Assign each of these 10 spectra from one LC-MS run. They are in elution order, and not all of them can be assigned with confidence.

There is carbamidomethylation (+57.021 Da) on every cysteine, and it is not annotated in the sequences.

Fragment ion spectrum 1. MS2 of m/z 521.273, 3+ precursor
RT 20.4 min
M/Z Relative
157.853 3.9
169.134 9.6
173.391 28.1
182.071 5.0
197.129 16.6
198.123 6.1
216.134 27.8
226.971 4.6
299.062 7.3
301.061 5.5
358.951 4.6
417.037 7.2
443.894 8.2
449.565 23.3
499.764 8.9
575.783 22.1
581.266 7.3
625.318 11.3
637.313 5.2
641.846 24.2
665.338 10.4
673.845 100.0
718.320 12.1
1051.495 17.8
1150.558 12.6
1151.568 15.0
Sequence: SKPVVGYLHTGM[+15.9949]EK (0.90)
Monoisotopic mass: 1560.7970 Da | Explained intensity: 76%
Marked peaks: PV-CO internal at 169.134, PV internal at 197.129, b2-H2O at 198.123, b2 at 216.134, y12(3+) at 449.565, y10(2+) at 575.783, y5 at 581.266, y11(2+) at 625.318, y12-CH4SO(2+) at 641.846, y12(2+) at 673.845, y6 at 718.320, y9 at 1051.495, y10 at 1150.558, y10 isotope at 1151.568

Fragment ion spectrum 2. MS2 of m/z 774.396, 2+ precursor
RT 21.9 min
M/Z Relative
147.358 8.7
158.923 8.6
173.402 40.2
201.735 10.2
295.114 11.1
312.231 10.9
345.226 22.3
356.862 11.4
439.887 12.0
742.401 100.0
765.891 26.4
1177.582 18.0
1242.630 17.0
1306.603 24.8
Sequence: KLESGM[+15.9949]NQLADAVR (0.60)
Marked peaks: y3 at 345.226, p-CH4SO(2+) at 742.401, p-NH3(2+) at 765.891, y11 at 1177.582, y12 at 1306.603

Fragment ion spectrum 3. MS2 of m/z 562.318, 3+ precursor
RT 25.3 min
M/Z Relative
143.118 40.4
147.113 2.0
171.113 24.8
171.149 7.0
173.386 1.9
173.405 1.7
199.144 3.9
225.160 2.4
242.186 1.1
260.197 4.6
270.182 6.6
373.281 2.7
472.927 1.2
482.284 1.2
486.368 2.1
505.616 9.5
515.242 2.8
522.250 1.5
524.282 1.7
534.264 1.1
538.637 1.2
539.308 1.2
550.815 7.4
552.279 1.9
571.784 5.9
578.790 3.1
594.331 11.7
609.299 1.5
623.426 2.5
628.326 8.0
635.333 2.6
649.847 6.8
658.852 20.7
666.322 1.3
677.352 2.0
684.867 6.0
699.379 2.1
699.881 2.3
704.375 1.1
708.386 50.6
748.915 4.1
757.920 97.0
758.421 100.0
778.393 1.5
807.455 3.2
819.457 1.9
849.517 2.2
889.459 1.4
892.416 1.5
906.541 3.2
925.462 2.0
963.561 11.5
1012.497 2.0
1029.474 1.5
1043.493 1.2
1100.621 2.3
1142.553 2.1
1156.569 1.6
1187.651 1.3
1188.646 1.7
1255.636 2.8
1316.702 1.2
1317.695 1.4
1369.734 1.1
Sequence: AVVVESHGGPEHLLLK (0.99)
Monoisotopic mass: 1683.9308 Da | Explained intensity: 87%
Marked peaks: a2 at 143.118, y1 at 147.113, b2 at 171.113, VV-CO internal at 171.149, VV internal at 199.144, a3 at 242.186, y2 at 260.197, b3 at 270.182, y3 at 373.281, y9(2+) at 482.284, y4 at 486.368, y14(3+) at 505.616, y15(3+) at 538.637, y10(2+) at 550.815, y11(2+) at 594.331, y5 at 623.426, y12-H2O(2+) at 649.847, y12(2+) at 658.852, y13-H2O(2+) at 699.379, y13-H2O(2+) isotope at 699.881, b7-H2O at 704.375, y13(2+) at 708.386, y14-H2O(2+) at 748.915, y14(2+) at 757.920, y14(2+) isotope at 758.421, y15(2+) at 807.455, y7 at 849.517, y8 at 906.541, y9 at 963.561, y10 at 1100.621, y11 at 1187.651, y11 isotope at 1188.646, y12 at 1316.702, y12 isotope at 1317.695

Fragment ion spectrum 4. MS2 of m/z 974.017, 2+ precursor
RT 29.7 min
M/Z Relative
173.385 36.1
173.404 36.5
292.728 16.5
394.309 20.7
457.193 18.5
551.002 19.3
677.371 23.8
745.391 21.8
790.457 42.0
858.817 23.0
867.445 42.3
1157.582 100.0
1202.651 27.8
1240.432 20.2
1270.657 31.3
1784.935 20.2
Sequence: NAVLAAHLPESVPGTTVDR (0.60)
Marked peaks: b7 at 677.371, y7 at 745.391, b8 at 790.457, y11 at 1157.582, b12 at 1202.651, y12 at 1270.657

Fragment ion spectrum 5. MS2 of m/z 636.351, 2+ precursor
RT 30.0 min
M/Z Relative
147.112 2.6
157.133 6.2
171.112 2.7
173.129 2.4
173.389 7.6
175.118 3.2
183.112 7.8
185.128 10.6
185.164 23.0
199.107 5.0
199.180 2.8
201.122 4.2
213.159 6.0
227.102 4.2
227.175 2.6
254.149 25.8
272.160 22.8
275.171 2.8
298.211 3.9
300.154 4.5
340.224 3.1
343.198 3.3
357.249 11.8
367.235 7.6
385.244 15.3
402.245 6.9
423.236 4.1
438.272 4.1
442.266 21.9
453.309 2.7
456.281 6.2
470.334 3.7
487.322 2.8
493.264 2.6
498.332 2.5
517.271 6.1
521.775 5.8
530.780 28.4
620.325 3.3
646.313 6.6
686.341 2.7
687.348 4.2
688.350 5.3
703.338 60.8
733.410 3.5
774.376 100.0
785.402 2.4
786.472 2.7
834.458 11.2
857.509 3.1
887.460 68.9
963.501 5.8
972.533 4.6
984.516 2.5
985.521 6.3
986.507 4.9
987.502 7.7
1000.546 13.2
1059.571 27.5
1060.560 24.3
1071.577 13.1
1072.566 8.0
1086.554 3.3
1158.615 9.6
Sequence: LSALLAGEDNIR (0.99)
Monoisotopic mass: 1270.6881 Da | Explained intensity: 61%
Marked peaks: AL-CO internal at 157.133, a2 at 173.129, y1 at 175.118, b2-H2O at 183.112, AL internal at 185.128, LL-CO internal at 199.180, b2 at 201.122, LL internal at 227.175, b3-H2O at 254.149, b3 at 272.160, ALL internal at 298.211, a4 at 357.249, b4-H2O at 367.235, b4 at 385.244, y3 at 402.245, a5 at 470.334, b5 at 498.332, y4 at 517.271, y5 at 646.313, y6 at 703.338, y7 at 774.376, y8 at 887.460, b10 at 984.516, y9 at 1000.546, y10 at 1071.577, y11 at 1158.615

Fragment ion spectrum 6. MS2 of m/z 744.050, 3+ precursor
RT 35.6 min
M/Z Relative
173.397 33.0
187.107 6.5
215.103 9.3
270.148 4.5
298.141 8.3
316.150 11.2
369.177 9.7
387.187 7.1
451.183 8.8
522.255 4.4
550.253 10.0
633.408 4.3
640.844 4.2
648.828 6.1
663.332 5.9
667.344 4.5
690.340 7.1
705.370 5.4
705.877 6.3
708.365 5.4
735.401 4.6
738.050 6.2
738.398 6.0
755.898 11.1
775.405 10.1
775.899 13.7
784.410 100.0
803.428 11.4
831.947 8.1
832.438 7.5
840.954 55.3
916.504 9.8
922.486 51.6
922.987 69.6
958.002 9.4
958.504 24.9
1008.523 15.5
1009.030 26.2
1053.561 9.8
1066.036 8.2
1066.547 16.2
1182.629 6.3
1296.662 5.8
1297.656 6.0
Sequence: VDTAYIGTINEHIIESDALR (0.99)
Monoisotopic mass: 2229.1277 Da | Explained intensity: 86%
Marked peaks: a2 at 187.107, b2 at 215.103, b3-H2O at 298.141, b3 at 316.150, b4-H2O at 369.177, b4 at 387.187, DTAY internal at 451.183, a5 at 522.255, b5 at 550.253, y11(2+) at 648.828, b6 at 663.332, y6 at 690.340, y12(2+) at 705.370, y12(2+) isotope at 705.877, p-H2O(3+) at 738.050, y13(2+) at 755.898, y14-H2O(2+) at 775.405, y14-NH3(2+) at 775.899, y14(2+) at 784.410, y7 at 803.428, y15-H2O(2+) at 831.947, y15-NH3(2+) at 832.438, y15(2+) at 840.954, y8 at 916.504, y16(2+) at 922.486, y16(2+) isotope at 922.987, y17(2+) at 958.002, y18(2+) at 1008.523, y18(2+) isotope at 1009.030, y9 at 1053.561, y19(2+) at 1066.036, y19(2+) isotope at 1066.547, y10 at 1182.629, y11 at 1296.662, y11 isotope at 1297.656

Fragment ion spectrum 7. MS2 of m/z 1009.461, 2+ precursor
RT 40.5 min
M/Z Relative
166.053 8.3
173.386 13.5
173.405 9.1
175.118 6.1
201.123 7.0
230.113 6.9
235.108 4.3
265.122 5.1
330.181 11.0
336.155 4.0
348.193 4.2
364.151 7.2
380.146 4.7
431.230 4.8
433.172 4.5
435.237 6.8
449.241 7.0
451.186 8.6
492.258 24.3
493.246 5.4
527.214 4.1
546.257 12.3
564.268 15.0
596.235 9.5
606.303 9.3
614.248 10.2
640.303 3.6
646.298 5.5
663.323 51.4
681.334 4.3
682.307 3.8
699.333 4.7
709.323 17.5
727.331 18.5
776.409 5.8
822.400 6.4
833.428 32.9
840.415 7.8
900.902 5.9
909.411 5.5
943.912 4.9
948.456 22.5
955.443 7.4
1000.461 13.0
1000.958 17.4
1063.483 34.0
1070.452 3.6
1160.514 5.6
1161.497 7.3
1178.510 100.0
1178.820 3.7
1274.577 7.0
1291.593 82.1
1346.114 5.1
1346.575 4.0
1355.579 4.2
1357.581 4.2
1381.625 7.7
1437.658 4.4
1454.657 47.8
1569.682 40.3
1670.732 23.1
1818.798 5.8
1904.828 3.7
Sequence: ISFTDYLDDDGLGNGPYR (0.99)
Monoisotopic mass: 2016.9065 Da | Explained intensity: 83%
Marked peaks: y1 at 175.118, b2 at 201.123, SF internal at 235.108, b3-H2O at 330.181, SFT internal at 336.155, b3 at 348.193, FTD internal at 364.151, TDY internal at 380.146, b4-H2O at 431.230, y3 at 435.237, b4 at 449.241, SFTD internal at 451.186, y4 at 492.258, FTDY internal at 527.214, b5-H2O at 546.257, b5 at 564.268, y5 at 606.303, y12(2+) at 646.298, y6 at 663.323, a6 at 699.333, b6-H2O at 709.323, b6 at 727.331, y7 at 776.409, b7-H2O at 822.400, y8 at 833.428, b7 at 840.415, y16(2+) at 909.411, y17-H2O(2+) at 943.912, y9 at 948.456, b8 at 955.443, p-H2O(2+) at 1000.461, p-NH3(2+) at 1000.958, y10 at 1063.483, y11 at 1178.510, y12-NH3 at 1274.577, y12 at 1291.593, y13 at 1454.657, y14 at 1569.682, y15 at 1670.732, y17 at 1904.828

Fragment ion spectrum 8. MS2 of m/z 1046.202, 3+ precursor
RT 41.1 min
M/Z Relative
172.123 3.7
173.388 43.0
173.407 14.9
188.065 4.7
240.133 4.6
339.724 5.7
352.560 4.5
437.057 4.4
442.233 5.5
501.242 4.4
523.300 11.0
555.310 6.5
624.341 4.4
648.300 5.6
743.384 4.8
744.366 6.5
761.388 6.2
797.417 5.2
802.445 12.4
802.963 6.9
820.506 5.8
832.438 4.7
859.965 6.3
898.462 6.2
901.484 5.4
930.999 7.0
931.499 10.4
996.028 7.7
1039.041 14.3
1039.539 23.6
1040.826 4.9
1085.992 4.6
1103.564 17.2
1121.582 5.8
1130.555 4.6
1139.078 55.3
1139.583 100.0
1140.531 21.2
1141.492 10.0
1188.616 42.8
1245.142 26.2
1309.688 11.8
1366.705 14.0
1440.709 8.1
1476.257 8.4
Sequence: VSAFNELVAESEAADQRGEALEIAIPPGPR (0.90)
Monoisotopic mass: 3135.5837 Da | Explained intensity: 66%
Marked peaks: b3-H2O at 240.133, b5-H2O at 501.242, y5 at 523.300, b6 at 648.300, b7-H2O at 743.384, b7-NH3 at 744.366, b7 at 761.388, y15(2+) at 802.445, y8 at 820.506, y16(2+) at 859.965, y18(2+) at 930.999, b9 at 931.499, y20(2+) at 1039.041, y20(2+) isotope at 1039.539, y21(2+) at 1103.564, y22(2+) at 1139.078, y22(2+) isotope at 1139.583, y23(2+) at 1188.616, y24(2+) at 1245.142, y25(2+) at 1309.688, y26(2+) at 1366.705

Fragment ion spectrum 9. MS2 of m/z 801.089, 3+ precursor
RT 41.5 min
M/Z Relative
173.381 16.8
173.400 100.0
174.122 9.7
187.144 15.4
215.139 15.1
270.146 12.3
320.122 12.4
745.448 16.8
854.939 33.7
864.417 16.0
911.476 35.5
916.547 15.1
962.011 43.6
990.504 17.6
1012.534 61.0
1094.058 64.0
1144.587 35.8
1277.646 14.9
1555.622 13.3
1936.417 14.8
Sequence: ITYTTIQNWSSNVYNLVTKR (0.90)
Monoisotopic mass: 2400.2438 Da | Explained intensity: 54%
Marked peaks: a2 at 187.144, b2 at 215.139, y14(2+) at 854.939, y15(2+) at 911.476, y16(2+) at 962.011, y17(2+) at 1012.534, y18(2+) at 1094.058, y19(2+) at 1144.587

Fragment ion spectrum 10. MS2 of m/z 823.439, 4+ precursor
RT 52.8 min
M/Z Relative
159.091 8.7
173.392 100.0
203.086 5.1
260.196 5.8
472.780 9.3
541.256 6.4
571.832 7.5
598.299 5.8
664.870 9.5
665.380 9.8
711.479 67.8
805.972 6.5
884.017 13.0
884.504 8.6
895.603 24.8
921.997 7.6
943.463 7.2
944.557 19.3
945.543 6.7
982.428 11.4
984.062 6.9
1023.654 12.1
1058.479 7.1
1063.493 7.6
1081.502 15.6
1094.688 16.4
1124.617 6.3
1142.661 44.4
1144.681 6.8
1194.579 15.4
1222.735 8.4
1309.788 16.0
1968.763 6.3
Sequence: AMTTFSSQQVLMQAGVGMLSQAQALPQLILK (0.90)
Monoisotopic mass: 3289.7237 Da | Explained intensity: 44%
Marked peaks: b2 at 203.086, y2 at 260.196, y6 at 711.479, y15(2+) at 805.972, y17(2+) at 884.017, y8 at 895.603, b9 at 982.428, y9 at 1023.654, b10-H2O at 1063.493, b10 at 1081.502, y10 at 1094.688, b11 at 1194.579, y11 at 1222.735, y12 at 1309.788

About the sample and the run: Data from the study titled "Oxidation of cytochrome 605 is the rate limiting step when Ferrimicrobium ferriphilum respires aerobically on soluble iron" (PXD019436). Sample organism: Ferrimicrobium acidiphilum DSM 19497. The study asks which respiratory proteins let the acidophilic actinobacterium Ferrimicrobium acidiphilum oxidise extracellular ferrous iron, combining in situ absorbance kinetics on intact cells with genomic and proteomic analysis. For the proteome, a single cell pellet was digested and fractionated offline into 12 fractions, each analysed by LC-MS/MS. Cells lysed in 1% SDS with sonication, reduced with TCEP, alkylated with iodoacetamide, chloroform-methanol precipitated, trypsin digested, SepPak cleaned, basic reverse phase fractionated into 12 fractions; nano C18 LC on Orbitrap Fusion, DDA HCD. Recorded for this sample: run type: fraction series; strain: DSM 19497; material: cells; fraction: basic reverse phase fraction 09. Digestion: trypsin. Acquisition: HCD on Orbitrap Fusion.